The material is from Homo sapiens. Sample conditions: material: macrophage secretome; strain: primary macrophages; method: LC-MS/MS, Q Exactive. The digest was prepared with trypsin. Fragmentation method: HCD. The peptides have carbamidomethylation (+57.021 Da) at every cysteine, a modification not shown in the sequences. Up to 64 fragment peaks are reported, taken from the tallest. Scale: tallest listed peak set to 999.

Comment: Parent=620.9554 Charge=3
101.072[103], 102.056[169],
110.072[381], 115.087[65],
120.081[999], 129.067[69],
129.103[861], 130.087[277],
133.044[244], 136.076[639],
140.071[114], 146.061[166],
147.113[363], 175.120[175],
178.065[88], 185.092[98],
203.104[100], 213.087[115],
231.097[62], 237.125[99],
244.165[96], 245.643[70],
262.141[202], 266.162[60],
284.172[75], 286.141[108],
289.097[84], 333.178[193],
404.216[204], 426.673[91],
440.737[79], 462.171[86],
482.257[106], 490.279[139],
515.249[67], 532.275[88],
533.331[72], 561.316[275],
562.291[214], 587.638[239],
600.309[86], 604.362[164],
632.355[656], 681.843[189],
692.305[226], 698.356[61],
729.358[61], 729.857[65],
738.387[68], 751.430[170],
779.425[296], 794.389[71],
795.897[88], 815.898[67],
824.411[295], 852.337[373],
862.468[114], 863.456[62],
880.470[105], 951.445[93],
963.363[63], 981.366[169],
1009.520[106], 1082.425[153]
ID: (+42.01)-RYKAAFTECCQAADK
ID confidence: high, 98%
Modifications: acetylation on the N-terminus
Share of listed intensity explained: 68%
Backbone bonds with an ion: 12 of 14
Protein: Albumin (ALB, P02768)
Residues: 184-198
Taxon: Homo sapiens
Neutral mass: 1859.844 Da
Peak annotations:
* 120.081 = imm. F
* 129.103 = y1-H2O
* 632.355 = b5
* 136.076 = imm. Y
* 852.337 = y7
* 147.113 = y1
* 779.425 = b6
* 130.087 = y1-NH3
* 561.316 = b4
* 133.044 = imm. C(cam)
* 692.305 = y6
* 404.216 = y4
* 262.141 = y2
* 333.178 = y3
* 751.430 = a6
* 102.056 = imm. E
* 604.362 = a5
* 1082.425 = y9
* 490.279 = b3
* 213.087 = TE-H2O internal
* 862.468 = b7-H2O
* 1009.520 = b8
* 880.470 = b7
* 101.072 = imm. Q
* 203.104 = TE-CO internal
* 426.673 = y7²⁺
* 532.275 = y5
* 289.097 = CQ internal
* 440.737 = b7²⁺
* 245.643 = b3²⁺
* 515.249 = y5-NH3
* 963.363 = y8-H2O
* 231.097 = TE internal